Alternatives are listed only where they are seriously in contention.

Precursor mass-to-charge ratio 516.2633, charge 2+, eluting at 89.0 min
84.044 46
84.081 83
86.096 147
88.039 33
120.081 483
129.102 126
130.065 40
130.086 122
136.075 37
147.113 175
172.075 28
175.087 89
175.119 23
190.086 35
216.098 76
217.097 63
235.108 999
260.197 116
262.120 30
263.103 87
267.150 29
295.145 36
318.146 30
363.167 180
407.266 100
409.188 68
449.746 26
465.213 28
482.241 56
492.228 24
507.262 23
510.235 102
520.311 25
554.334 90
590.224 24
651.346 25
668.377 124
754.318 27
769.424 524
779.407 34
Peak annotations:
| m/z | ion |
|---|---|
| 147.113 | y1 |
| 260.197 | y2 |
| 407.266 | y3 |
| 554.334 | y4 |
| 668.377 | y5 |
| 769.424 | y6 |
| 263.103 | b2 |
| 129.102 | y1-H2O |
| 130.086 | y1-NH3 |
| 651.346 | y5-NH3 |
| 449.746 | y7-H2O++ |
| 754.318 | b6-H2O |
| 88.039 | a1 |
| 235.108 | a2 |
| 507.262 | prec-H2O++ |
| 216.098 | internal TN |
| 262.120 | internal NF |
| 267.150 | internal FF-CO |
| 295.145 | internal FF |
| 363.167 | internal FTN |
| 409.188 | internal NFF |
| 510.235 | internal FTNF |
| 84.081 | imm(K-NH3) |
| 86.096 | imm(L/I) |
| 120.081 | imm(F) |
Sequence: DFTNFFIK (confidence 99%)
Calculated monoisotopic mass: 1030.5124 Da
Precursor mass error: -0.3 ppm
Share of listed intensity explained: 87%
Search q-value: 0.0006
Source protein: Tetrapyrrole-binding protein (KIW84_075813, A0A9D4ZYK1)
Organism: Pisum sativum

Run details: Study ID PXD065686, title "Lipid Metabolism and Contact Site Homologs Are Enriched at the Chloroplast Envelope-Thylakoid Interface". Sample source (organism): Lathyrus oleraceus. Conditions of this sample: material: chloroplast membrane fraction; extract: sucrose gradient membrane fraction, in-gel tryptic digest. Protein cleavage by trypsin. Run on Orbitrap Eclipse.